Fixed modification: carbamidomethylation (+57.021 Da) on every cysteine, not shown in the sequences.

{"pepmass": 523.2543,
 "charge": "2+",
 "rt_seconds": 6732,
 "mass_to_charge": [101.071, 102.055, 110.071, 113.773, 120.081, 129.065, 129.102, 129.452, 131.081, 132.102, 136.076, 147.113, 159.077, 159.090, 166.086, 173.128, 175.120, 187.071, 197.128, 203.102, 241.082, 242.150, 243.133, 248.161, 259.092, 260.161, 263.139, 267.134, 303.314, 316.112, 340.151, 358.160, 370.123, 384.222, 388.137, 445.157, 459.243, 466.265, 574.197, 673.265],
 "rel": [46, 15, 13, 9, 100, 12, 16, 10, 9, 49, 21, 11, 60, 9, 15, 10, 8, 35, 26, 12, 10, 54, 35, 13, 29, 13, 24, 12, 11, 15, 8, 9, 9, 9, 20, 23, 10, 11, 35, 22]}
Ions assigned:
| m/z | ion |
|---|---|
| 132.102 | y_1 |
| 260.161 | y_2 |
| 187.071 | b_2 |
| 316.112 | b_3 |
| 445.157 | b_4 |
| 574.197 | b_5 |
| 673.265 | b_6 |
| 242.150 | y_2-H2O |
| 243.133 | y_2-NH3 |
| 159.077 | a_2 |
| 340.151 | int(EEV-H2O) |
| 358.160 | int(EEV) |
| 370.123 | int(EEE-H2O) |
| 388.137 | int(EEE) |
| 101.071 | immonium Q |
| 102.055 | immonium E |
Candidate: DAEEEVLQI [99%]
Mods: none
Formula: C44H72N10O19
Share of listed intensity explained: 52%
Cleavages seen: 7 of 8
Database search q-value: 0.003
Observed mass: 1044.494 Da
Peptide ends: one end was not made by the enzyme

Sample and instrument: Digestion of the proteins employed trypsin. The method of fragmentation was HCD.